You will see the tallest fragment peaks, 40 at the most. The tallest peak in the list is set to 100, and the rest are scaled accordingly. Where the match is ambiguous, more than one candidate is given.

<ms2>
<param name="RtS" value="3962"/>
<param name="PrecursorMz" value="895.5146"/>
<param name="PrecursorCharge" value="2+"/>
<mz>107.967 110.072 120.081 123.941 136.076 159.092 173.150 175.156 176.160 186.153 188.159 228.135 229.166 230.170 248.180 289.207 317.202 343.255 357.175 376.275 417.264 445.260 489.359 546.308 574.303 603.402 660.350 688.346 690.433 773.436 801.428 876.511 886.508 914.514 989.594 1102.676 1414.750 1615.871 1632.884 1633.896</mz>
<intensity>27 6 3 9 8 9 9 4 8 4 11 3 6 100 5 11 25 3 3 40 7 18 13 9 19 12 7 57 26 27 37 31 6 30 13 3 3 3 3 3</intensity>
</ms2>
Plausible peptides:
1) (+229.16)-SQENIIWSNLK(+229.16): 0.99
Modified residues: a TMT 6/10/11-plex tag on the N-terminus and a TMT 6/10/11-plex tag on K11
Elemental formula: C75[13C]8H134N18[15N]2O23
Precursor mass error: +0.4 ppm
Intensity explained: 82%
Backbone bonds with an ion: 10 of 10
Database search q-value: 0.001
From protein: Thrombospondin-4 (THBS4, P35443)
Residues: 927-937
Species: Homo sapiens
Precursor neutral mass: 1789.015 Da
What each peak is: 230.170 whole tag; 688.346 b4; 376.275 y1; 801.428 b5; 876.511 y5; 914.514 b6; 773.436 a5; 690.433 y4; 317.202 b1; 574.303 b3; 445.260 b2; 989.594 y6; 489.359 y2; 603.402 y3; 289.207 a1; 546.308 a3; 159.092 Imm-W; 417.264 a2; 660.350 a4; 886.508 parent-H2O++; 1414.750 b10; 1102.676 y7; 357.175 int. ENI; 228.135 int. NI

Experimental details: The analysed material came from Homo sapiens. The sample: run type: fraction series; material: corneal stroma tissue (surgical lenticule); clinical group: myopia; tmt channels: low myopia (3 pools) and high myopia (3 pools); fraction: fraction 11. The peptides result from digestion with trypsin. Mass spectrometer: Q Exactive. Fragmentation method: HCD.